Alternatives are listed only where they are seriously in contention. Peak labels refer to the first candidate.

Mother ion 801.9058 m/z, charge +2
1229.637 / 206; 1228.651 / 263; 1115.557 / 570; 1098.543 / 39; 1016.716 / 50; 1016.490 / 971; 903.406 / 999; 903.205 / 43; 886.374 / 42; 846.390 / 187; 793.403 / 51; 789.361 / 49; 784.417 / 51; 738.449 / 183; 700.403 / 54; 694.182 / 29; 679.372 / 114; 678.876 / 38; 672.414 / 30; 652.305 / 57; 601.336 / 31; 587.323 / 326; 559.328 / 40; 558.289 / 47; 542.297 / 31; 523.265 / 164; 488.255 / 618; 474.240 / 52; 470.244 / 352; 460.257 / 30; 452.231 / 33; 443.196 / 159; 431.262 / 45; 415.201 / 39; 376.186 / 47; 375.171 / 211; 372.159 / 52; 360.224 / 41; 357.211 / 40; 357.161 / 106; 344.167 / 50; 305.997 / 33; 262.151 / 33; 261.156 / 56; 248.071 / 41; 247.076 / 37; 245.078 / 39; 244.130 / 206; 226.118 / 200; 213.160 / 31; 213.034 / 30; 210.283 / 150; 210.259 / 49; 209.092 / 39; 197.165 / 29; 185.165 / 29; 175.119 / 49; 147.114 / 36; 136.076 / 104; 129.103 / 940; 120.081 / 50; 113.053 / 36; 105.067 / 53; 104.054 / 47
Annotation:
104.054: immonium M
120.081: immonium F
175.119: y1
185.165: int. LV-CO
213.160: int. LV
244.130: int. DK
247.076: b2
262.151: y2
357.161: b3-H2O
357.211: int. DKL
375.171: b3
443.196: y8-H2O^2
460.257: a4
470.244: b4-H2O
488.255: b4
523.265: y4
558.289: y10^2
559.328: a5
587.323: b5
652.305: y5
672.414: a6
678.876: y12^2
700.403: b6
789.361: y6
793.403: precursor-NH3^2
846.390: y7
886.374: y8-NH3
903.406: y8
1016.490: y9
1098.543: y10-NH3
1115.557: y10
1228.651: y11
What it could be: {"MDKLVLGGHEFNSR": 0.99}
PTMs: none
Theoretical neutral mass: 1601.7984 Da
Share of listed intensity explained: 67%
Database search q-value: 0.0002
Source protein: Thiazole synthase (thiG, Q186R1)
Protein positions: 1-14
Precursor neutral mass: 1601.797 Da
Stretches of unproven order: M1-D2, F11-N12

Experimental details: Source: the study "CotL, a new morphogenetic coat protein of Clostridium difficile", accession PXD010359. The origin of the sample is Clostridioides difficile 630. Conditions of this sample: strain: 630; material: spores; extract: total spore proteins, urea 8 M. Proteins were digested with trypsin. The instrument was Q Exactive HF, and the fragmentation method was HCD.